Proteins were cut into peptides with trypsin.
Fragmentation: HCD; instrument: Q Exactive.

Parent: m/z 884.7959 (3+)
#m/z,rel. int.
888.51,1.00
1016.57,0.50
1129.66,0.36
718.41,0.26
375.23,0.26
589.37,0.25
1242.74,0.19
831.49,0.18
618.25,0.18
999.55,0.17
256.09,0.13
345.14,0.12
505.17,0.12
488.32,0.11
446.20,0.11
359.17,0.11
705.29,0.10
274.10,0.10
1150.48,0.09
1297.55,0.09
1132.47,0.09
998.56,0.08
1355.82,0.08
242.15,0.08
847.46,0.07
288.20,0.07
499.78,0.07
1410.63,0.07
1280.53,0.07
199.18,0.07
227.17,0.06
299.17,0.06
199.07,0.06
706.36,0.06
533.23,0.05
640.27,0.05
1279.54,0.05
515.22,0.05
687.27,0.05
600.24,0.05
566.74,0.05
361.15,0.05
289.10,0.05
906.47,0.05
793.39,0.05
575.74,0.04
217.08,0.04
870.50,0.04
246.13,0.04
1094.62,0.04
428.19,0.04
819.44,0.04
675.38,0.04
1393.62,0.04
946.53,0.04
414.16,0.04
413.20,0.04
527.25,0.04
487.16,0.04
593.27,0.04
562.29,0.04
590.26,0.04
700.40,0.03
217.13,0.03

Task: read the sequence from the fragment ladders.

A neutral mass of 2651.366 Da follows from the precursor at m/z 884.7959 with charge 3+.

For the y series, read from the C-terminus and start from water plus a proton (19.018):
y2 288.20: +269.18 = a gap, perhaps L/I + R
y3 375.23: +87.03 = S
y4 488.32: +113.09 = L/I
y5 589.37: +101.05 = T
y6 718.41: +129.04 = E
y7 831.49: +113.08 = L/I
y8 888.51: +57.02 = G
y9 1016.57: +128.06 = Q
y10 1129.66: +113.09 = L/I
y11 1242.74: +113.08 = L/I
y12 1355.82: +113.08 = L/I
From: last y ion; to: whole peptide (MH+); difference: 1296.55 = a gap that this step does not resolve

For the b series, read from the N-terminus and start from a proton (1.007):
b2 217.08: +216.07 = a gap, perhaps D + T, or E + S
b3 274.10: +57.02 = G
b4 345.14: +71.04 = A
b5 505.17: +160.03 = C(+57.02)
b6 618.25: +113.08 = L/I
b7 705.29: +87.04 = S
b ion 1150.48: +445.19 = a gap that this step does not resolve
b ion 1297.55: +147.07 = F
b ion 1410.63: +113.08 = L/I

Combined: [216.07 Da]GAC[Carbamidomethyl]LS[445.19 Da]FLLLQGLETLS[269.18 Da]. These steps give only the mass of each gap. Read L as L or I.

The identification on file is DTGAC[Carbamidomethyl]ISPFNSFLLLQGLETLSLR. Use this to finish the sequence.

216.07: DT, 216.075 by calculation
445.19: PFNS, 445.196 by calculation
269.18: LR, 269.185 by calculation
Its calculated mass is 2651.363 Da, and the precursor gives 2651.366.

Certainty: 99%
Marked peaks: 199.07 = b2-H2O, 199.18 = LL-CO internal, 217.08 = b2, 227.17 = LL internal, 242.15 = LQ internal, 256.09 = b3-H2O, 274.10 = b3, 288.20 = y2, 289.10 = GAC[Carbamidomethyl] internal, 299.17 = LQG internal, 345.14 = b4, 359.17 = PFN internal, 361.15 = C[Carbamidomethyl]IS internal, 375.23 = y3, 446.20 = SPFN internal, 487.16 = b5-H2O, 488.32 = y4, 499.78 = y9-H2O(2+), 505.17 = b5, 589.37 = y5, 590.26 = a6, 593.27 = PFNSF internal, 600.24 = b6-H2O, 618.25 = b6, 687.27 = b7-H2O, 700.40 = y6-H2O, 705.29 = b7, 706.36 = PFNSFL internal, 718.41 = y6, 831.49 = y7, 870.50 = y8-H2O, 888.51 = y8, 998.56 = y9-H2O, 999.55 = y9-NH3, 1016.57 = y9, 1129.66 = y10, 1132.47 = b11-H2O, 1150.48 = b11, 1242.74 = y11, 1279.54 = b12-H2O, 1280.53 = b12-NH3, 1297.55 = b12, 1355.82 = y12, 1393.62 = b13-NH3, 1410.63 = b13